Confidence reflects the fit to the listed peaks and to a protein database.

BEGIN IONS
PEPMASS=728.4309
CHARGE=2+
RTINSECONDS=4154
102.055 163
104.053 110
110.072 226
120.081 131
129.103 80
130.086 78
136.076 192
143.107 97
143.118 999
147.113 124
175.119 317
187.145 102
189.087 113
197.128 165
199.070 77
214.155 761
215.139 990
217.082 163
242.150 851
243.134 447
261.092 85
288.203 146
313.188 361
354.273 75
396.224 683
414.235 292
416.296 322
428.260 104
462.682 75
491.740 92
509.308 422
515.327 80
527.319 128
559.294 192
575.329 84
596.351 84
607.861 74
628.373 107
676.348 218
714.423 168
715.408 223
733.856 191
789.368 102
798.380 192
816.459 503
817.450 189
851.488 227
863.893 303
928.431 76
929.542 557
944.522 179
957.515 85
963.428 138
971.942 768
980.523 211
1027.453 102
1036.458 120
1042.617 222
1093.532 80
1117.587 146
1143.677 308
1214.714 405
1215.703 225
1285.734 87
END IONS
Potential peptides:
* [Carbamidomethyl]-IAATILTSPDLRK: highly likely
Elemental formula: C64H114N18O20
Intensity explained: 57%
Backbone bonds with an ion: 10 of 12
Source protein: Aspartate aminotransferase, mitochondrial (Got2, P05202)
Position in protein: 326-338
Neutral mass: 1454.847 Da
Order not shown by the fragments: P9-D10, L11-R12
Peak annotations: [(129.103, "y1-18"), (130.086, "y1-17"), (143.118, "a1"), (147.113, "y1"), (187.145, "internal-TI-28"), (189.087, "internal-TS"), (197.128, "internal-TI-18"), (214.155, "a2"), (215.139, "internal-TI"), (242.150, "b2"), (313.188, "b3"), (396.224, "b4-18"), (414.235, "b4"), (416.296, "y3"), (509.308, "b5-18"), (527.319, "b5"), (607.861, "y11^2"), (628.373, "y5"), (715.408, "y6"), (816.459, "y7"), (929.542, "y8"), (1042.617, "y9"), (1143.677, "y10"), (1214.714, "y11"), (1285.734, "y12")]

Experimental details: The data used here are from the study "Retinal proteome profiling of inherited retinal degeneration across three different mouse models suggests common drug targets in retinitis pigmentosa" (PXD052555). Sample: Mus musculus. Sample conditions: material: retina; genotype: wild type; health: healthy; time: postnatal day 38; setting: dark rearing to postnatal day 28, then cyclic light rearing for 9 days; sex: female. The sample was digested using trypsin. Run on Q Exactive, fragmented with HCD.